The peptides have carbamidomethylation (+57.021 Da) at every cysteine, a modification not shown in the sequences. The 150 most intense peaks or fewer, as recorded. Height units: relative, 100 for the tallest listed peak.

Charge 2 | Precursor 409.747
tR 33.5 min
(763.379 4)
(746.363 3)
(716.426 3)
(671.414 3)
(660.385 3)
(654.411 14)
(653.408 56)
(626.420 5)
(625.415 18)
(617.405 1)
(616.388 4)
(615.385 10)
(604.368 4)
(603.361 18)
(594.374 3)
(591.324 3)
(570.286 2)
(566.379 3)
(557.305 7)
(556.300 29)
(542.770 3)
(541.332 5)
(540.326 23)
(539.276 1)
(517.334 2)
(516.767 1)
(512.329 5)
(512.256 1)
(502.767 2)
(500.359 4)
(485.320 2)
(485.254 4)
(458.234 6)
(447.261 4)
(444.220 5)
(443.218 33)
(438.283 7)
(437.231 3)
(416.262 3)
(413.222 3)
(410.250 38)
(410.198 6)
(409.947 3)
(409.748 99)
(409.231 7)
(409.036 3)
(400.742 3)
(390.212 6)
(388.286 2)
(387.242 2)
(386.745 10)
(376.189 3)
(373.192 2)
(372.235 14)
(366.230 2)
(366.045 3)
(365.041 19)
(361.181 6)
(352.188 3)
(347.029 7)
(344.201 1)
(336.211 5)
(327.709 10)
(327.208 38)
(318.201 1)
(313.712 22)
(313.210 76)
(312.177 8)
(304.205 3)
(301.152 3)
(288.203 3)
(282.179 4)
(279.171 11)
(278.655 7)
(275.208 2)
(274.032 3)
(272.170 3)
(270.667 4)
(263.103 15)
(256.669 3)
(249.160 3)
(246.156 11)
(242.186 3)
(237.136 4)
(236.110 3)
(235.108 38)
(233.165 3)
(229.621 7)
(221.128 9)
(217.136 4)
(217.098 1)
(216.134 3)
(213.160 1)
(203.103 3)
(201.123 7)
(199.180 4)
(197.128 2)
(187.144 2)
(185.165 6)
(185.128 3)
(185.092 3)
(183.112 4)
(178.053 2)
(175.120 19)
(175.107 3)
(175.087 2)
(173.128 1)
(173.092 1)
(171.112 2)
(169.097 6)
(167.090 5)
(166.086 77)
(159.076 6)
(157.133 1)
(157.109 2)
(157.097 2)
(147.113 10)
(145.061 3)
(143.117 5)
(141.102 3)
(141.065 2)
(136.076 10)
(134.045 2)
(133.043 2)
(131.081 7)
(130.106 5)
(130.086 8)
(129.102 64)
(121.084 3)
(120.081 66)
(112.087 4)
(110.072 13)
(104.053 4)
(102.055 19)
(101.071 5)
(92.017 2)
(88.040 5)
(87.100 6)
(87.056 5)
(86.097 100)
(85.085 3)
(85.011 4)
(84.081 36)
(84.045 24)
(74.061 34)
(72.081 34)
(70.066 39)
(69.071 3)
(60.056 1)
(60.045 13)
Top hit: SKRPALF
Conf.: about even, 55%
Identified fragments:
m/z 60.045: a1
m/z 70.066: imm. P
m/z 84.081: imm. K-NH3
m/z 85.085: imm. K-NH3 isotope
m/z 86.097: imm. L/I
m/z 87.100: imm. L/I isotope
m/z 112.087: imm. R-NH3
m/z 120.081: imm. F
m/z 121.084: imm. F isotope
m/z 166.086: y1
m/z 167.090: y1 isotope
m/z 216.134: b2
m/z 270.667: b5(2+)
m/z 279.171: y2
m/z 282.179: internal PAL
m/z 318.201: b6-H2O(2+)
m/z 327.208: b6(2+)
m/z 327.709: b6(2+) isotope
m/z 366.230: y6(2+)
m/z 372.235: b3
m/z 400.742: p-H2O(2+)
m/z 409.748: p(2+)
m/z 410.250: p(2+) isotope
m/z 438.283: internal RPAL
m/z 447.261: y4
m/z 512.329: a5
m/z 540.326: b5
m/z 541.332: b5 isotope
m/z 603.361: y5
m/z 604.368: y5 isotope
m/z 625.415: a6
m/z 626.420: a6 isotope
m/z 653.408: b6
m/z 654.411: b6 isotope

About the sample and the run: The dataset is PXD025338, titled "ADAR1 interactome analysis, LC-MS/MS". Biological source: Homo sapiens. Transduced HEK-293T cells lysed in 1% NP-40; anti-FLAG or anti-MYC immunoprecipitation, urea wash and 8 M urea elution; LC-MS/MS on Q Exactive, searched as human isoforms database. Sample conditions: strain: HEK-293T; material: cells. Proteins were subjected to digestion with trypsin. MS/MS on Q Exactive, fragmentation by HCD.